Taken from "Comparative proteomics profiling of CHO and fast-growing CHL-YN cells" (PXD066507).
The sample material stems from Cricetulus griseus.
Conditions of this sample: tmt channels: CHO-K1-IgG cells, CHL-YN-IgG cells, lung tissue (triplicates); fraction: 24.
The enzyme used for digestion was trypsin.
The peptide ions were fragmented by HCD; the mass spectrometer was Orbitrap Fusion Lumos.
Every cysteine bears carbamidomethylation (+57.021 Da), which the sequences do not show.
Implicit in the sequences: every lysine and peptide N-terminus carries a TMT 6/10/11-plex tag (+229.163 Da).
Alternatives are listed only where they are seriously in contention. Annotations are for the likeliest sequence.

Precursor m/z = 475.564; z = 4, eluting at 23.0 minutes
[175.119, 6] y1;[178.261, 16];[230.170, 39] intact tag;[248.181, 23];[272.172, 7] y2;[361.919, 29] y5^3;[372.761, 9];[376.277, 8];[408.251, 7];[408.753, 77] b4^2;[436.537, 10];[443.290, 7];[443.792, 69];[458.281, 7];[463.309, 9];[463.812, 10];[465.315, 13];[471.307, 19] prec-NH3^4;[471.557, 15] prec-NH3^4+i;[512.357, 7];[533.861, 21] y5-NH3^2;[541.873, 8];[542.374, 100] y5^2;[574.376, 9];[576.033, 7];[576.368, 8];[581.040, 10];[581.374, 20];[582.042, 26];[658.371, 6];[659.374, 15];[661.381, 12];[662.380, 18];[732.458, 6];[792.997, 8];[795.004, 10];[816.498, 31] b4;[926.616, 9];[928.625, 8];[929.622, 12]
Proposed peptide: GKGDPKKPR (strong, 90%)
Mods: only the fixed ones | Chemical formula: C74[13C]16H155N19[15N]4O20 | Bonds covered: 3 of 8 | Stretches of unproven order: G1-D4, P5-K7